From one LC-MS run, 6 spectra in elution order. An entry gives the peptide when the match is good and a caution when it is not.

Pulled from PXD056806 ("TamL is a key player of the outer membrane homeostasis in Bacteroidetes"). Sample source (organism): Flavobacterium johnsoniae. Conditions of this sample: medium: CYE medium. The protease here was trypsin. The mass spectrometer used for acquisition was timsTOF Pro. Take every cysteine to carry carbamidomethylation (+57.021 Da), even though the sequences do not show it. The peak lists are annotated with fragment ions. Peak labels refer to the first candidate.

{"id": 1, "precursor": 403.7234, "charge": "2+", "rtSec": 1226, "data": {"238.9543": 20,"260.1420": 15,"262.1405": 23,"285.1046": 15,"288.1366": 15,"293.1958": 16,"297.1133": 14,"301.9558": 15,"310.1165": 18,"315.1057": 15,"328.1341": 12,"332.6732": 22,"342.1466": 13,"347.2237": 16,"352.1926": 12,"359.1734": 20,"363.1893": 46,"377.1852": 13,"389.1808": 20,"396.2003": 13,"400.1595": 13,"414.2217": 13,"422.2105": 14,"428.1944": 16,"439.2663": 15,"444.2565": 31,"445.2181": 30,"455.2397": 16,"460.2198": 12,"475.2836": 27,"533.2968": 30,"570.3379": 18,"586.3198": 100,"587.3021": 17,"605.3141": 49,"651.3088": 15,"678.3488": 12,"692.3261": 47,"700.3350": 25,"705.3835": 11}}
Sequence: unknown

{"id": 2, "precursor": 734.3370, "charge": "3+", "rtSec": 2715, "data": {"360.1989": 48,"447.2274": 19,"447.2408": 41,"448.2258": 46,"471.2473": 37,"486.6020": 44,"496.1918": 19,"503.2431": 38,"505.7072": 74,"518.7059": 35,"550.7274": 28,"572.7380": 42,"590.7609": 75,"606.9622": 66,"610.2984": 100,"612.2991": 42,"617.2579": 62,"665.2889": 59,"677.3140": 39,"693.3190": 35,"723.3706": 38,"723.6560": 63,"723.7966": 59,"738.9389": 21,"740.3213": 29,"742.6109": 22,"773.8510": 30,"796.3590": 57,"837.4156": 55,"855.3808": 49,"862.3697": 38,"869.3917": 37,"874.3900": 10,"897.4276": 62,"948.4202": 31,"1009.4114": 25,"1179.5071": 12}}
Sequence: no peptide assigned

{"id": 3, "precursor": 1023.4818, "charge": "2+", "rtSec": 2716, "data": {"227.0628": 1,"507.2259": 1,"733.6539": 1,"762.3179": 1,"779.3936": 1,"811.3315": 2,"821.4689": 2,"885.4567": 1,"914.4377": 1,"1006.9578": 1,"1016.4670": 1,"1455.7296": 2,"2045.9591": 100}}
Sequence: unidentified

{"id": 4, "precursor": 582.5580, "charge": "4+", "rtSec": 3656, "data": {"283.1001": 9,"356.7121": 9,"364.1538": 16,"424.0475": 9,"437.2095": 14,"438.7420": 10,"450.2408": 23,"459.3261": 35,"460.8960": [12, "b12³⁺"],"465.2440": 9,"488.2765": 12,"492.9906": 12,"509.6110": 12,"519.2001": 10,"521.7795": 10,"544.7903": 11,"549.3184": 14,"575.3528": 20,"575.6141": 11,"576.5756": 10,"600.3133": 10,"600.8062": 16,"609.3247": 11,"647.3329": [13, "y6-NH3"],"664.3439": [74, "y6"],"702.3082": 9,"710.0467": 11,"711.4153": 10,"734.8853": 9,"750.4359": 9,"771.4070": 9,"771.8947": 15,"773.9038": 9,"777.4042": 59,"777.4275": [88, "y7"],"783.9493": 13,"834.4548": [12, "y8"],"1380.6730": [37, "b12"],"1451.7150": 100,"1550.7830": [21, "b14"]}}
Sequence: WEGLSHQKIGEDLGISTETVK, long shot; AQHLVDIVAYEDVYHNAIKK via the M+1 peak, long shot
The evidence is split between these peptides.

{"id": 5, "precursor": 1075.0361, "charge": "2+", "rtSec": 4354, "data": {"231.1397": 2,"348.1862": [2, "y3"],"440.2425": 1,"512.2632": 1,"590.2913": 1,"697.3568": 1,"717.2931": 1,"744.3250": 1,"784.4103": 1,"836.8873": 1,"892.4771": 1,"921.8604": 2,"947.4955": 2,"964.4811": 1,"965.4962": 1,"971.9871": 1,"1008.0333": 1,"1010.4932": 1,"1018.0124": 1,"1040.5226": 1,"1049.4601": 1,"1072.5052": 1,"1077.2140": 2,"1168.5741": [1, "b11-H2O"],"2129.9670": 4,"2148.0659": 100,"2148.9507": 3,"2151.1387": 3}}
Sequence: DGNKLVANNM(+15.99)IPFEEINSK, toss-up

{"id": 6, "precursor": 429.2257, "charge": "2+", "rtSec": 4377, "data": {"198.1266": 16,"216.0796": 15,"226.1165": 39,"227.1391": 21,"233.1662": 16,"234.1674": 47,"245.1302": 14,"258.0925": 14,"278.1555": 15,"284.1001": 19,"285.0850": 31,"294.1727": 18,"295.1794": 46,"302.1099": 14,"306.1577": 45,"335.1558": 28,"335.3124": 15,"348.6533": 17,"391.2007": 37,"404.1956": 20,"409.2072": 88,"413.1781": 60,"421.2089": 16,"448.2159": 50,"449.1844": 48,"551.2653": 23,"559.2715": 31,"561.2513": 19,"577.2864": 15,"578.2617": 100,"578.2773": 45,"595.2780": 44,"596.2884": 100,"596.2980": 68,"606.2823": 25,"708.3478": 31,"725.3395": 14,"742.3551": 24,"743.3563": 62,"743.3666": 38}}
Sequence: unidentified